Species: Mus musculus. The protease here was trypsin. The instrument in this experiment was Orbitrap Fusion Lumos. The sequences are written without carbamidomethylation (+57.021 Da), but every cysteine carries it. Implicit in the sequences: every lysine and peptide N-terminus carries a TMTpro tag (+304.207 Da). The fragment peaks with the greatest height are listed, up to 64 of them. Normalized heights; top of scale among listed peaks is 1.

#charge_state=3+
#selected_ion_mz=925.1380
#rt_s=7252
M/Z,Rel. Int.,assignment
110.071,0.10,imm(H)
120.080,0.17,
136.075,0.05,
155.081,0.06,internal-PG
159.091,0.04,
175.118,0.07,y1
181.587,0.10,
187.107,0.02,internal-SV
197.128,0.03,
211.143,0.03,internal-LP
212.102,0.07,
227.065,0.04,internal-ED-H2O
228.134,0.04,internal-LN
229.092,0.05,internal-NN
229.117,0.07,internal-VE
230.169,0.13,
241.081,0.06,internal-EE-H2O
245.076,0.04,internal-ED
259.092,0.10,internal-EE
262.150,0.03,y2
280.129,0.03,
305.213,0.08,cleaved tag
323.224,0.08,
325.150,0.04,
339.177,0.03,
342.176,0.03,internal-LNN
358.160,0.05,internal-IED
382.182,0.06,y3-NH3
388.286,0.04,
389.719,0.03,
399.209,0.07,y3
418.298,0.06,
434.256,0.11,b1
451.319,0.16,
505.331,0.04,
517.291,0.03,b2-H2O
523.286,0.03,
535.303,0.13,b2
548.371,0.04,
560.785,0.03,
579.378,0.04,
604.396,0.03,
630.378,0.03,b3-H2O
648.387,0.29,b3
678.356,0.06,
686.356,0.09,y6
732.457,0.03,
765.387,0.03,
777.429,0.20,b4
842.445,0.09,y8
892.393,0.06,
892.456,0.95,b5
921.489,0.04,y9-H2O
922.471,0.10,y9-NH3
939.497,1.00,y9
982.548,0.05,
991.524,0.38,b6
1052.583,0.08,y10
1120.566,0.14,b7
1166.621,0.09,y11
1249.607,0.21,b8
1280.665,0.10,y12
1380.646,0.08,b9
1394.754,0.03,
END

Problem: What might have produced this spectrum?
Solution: ETIEDVEEMLNNLPGVTSVHSR
ID confidence: almost certain